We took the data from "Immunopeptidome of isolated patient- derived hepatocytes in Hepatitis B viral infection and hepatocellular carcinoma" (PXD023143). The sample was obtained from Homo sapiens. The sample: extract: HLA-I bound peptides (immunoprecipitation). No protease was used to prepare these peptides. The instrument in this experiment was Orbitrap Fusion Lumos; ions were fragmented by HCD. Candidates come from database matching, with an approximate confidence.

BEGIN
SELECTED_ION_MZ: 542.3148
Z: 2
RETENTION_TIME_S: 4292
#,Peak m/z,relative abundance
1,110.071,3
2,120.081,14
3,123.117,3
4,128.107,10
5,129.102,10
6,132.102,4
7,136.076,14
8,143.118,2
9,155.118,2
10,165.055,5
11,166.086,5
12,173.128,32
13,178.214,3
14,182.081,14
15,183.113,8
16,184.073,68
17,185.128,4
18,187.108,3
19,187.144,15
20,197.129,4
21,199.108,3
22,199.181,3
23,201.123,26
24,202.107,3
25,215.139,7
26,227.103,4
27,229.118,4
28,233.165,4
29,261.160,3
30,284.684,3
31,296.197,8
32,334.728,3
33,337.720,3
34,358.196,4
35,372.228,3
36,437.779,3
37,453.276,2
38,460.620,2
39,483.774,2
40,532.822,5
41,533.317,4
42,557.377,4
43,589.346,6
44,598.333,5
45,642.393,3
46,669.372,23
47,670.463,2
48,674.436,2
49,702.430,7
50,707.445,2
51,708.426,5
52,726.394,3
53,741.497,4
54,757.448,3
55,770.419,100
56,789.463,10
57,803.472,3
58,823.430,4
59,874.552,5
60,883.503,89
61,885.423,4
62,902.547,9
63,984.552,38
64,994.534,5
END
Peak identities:
  120.081 Imm-F
  136.076 Imm-Y
  173.128 a2
  182.081 y1
  183.113 b2-H2O
  187.144 internal TI-CO
  197.129 internal TI-H2O
  201.123 b2
  215.139 internal TI
  233.165 internal FL-CO
  261.160 internal FL
  296.197 b3-H2O
  483.774 y8-H2O^2
  598.333 y4
  642.393 b6
  669.372 y5
  770.419 y6
  789.463 b7
  874.552 a8
  883.503 y7
  902.547 b8
  984.552 y8
First choice: VTITARFLY - high
Molecular formula: C52H82N12O13
Theoretical neutral mass: 1082.6124 Da
Intensity explained: 66%
From protein: Complement C3 (C3, P01024)
Residues: 253-261
Precursor neutral mass: 1082.615 Da
Order not shown by the fragments: none